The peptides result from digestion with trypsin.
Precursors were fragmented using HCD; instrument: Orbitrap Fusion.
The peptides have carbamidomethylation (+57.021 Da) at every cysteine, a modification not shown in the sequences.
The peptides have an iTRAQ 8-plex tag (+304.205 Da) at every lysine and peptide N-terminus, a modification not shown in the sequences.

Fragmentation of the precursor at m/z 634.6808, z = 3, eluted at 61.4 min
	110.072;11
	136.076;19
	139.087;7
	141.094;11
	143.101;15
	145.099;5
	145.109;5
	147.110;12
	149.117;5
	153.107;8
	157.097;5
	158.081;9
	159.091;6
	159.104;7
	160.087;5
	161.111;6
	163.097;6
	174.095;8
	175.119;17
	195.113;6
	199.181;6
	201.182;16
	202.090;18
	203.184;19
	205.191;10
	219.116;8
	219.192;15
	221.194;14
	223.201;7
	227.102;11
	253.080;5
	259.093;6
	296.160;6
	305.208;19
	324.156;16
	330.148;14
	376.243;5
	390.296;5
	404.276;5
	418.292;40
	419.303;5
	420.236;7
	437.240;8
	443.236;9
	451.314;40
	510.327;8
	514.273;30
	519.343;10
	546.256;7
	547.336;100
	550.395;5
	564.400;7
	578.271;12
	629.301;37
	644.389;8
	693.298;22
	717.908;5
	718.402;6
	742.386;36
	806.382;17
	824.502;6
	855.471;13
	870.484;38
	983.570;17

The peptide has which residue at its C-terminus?
Arginine, i.e. R.

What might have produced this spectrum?
- LEPPELILDANM(+15.99)AR | confident, 99%

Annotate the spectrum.
175.119 is y1 | 324.156 is int. EPP | 390.296 is a1 | 418.292 is b1 | 437.240 is int. PPEL | 443.236 is y4-64 | 514.273 is y5-64 | 519.343 is a2 | 547.336 is b2 | 578.271 is y5 | 629.301 is y6-64 | 644.389 is b3 | 693.298 is y6 | 742.386 is y7-64 | 806.382 is y7 | 855.471 is y8-64 | 870.484 is b5 | 983.570 is b6

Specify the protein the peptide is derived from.
Titin (A0A480SN35), residues 11988 to 12001 (not unique: other genes encoding it, 19).

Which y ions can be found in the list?
y1, y5, y6 and y7.

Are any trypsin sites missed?
No missed cleavages.

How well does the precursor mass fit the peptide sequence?
Since the calculated m/z is 634.6818, the error works out to -1.5 ppm.